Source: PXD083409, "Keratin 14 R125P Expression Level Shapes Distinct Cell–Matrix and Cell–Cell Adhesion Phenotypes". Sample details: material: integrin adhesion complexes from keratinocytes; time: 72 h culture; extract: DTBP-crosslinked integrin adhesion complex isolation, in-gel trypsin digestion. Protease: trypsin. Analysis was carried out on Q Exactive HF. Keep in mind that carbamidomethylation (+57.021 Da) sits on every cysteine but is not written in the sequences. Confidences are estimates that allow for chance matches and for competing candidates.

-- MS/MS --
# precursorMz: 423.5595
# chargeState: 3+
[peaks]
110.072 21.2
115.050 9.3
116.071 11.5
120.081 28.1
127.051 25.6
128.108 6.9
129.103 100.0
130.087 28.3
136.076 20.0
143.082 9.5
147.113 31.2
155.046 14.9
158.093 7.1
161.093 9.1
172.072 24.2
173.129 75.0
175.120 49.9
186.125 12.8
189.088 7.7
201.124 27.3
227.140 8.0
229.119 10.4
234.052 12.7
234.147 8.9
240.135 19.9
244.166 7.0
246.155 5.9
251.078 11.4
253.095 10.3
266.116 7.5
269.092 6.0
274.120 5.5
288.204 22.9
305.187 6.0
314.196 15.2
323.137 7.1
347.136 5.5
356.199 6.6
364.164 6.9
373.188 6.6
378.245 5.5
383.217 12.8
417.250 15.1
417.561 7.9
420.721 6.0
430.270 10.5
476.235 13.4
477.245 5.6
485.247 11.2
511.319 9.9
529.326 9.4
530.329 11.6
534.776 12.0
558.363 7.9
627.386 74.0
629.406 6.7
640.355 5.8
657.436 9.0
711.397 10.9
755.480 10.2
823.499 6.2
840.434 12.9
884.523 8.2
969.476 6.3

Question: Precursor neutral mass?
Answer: Multiplying (m/z − 1.00728) by 3 gives a neutral mass of 1267.657 Da.

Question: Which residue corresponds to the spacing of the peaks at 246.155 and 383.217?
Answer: The residue matching the gap of 137.062 is histidine (H), residue mass 137.059.

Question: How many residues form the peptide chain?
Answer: 11 residues.

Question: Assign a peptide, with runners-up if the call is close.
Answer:
1. SLVEEAEKHAR 0.99

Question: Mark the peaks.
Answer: 175.120 (y1) | 246.155 (y2) | 383.217 (y3) | 511.319 (y4) | 640.355 (y5) | 711.397 (y6) | 356.199 (y6^2+) | 840.434 (y7) | 420.721 (y7^2+) | 969.476 (y8) | 485.247 (y8^2+) | 534.776 (y9^2+) | 201.124 (b2) | 158.093 (y1-17) | 476.235 (y8-18^2+) | 173.129 (a2) | 417.561 (precursor-18^3+) | 110.072 (imm(H))

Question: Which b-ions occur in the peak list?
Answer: b2.